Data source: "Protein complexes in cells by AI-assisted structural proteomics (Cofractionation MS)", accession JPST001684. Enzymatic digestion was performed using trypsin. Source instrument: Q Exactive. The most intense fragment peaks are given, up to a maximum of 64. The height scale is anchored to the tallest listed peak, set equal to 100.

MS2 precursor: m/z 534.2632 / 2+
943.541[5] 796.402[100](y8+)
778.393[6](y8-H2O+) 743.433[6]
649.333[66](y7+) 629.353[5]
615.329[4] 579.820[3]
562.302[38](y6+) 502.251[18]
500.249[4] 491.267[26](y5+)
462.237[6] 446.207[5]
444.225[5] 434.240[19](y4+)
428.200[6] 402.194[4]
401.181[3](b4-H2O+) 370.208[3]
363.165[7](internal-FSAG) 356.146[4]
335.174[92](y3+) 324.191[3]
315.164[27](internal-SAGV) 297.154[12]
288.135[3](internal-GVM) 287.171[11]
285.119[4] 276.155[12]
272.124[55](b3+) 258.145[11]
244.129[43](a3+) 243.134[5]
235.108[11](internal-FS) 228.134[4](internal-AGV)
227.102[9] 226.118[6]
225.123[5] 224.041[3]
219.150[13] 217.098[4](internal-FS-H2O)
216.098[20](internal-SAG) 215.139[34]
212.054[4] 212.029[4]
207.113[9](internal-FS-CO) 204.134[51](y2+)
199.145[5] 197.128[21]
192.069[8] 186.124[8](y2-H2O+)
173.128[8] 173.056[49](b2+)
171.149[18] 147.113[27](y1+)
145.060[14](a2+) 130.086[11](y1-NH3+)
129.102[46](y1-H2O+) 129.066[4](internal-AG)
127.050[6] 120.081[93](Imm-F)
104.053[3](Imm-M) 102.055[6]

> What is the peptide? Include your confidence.
DGVFSAGVMGK
Estimated probability: 0.99

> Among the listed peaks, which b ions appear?
b2 and b3.